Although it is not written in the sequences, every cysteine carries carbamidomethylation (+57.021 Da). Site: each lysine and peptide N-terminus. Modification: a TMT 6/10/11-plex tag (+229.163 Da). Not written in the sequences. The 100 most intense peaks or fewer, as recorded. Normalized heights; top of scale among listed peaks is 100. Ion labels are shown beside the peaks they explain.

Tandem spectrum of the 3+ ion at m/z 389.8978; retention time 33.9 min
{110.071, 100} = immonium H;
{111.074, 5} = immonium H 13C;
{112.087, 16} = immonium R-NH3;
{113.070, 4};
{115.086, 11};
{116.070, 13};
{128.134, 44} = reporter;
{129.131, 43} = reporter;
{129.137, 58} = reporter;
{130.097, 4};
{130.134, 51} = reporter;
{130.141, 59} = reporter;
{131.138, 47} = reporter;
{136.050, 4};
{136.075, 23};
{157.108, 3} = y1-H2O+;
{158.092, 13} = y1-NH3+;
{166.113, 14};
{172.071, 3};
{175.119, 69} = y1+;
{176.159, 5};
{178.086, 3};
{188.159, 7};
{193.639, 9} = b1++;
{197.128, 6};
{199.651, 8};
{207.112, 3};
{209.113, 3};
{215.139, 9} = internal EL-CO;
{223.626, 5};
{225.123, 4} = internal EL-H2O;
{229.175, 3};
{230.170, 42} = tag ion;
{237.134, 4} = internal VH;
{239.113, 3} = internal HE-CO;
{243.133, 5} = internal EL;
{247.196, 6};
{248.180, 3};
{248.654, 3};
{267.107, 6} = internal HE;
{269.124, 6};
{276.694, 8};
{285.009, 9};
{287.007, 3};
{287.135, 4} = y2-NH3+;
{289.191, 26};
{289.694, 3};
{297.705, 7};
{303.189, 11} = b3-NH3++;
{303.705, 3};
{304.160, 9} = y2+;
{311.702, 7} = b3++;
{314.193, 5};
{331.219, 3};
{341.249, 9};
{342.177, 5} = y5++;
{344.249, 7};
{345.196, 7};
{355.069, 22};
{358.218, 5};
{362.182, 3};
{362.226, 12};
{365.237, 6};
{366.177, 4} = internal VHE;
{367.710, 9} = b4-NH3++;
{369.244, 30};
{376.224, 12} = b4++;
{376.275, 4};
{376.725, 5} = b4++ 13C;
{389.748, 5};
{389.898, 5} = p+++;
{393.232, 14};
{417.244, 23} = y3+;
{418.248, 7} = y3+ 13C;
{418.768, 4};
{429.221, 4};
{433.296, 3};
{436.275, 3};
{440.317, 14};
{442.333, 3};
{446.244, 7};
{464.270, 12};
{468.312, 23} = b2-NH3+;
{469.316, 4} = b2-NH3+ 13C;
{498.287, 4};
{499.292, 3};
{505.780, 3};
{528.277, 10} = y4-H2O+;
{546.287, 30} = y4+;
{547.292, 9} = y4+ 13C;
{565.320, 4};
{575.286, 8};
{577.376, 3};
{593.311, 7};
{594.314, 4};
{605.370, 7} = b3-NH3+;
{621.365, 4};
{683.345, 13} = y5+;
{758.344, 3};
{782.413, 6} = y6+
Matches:
* RVHELER (confidence 99%)
Modified residues: only the fixed ones
Elemental formula: C47[13C]4H87N16[15N]O14
Precursor mass error: -0.6 ppm
Matched intensity: 65%
Cleavages seen: 6 of 6
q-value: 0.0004
Source protein: Dehydrogenase/reductase SDR family member 7 (DHRS7, Q9Y394)
Precursor neutral mass: 1166.672 Da
Residues the ladder does not order: none

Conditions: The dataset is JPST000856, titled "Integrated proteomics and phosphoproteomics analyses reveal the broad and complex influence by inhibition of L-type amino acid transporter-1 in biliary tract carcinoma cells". Organism of origin: Homo sapiens. Sample details: strain: KKU-213; material: biliary tract cancer cells; extract: whole proteome. Digestion was done with trypsin. Instrument for these spectra: Q Exactive.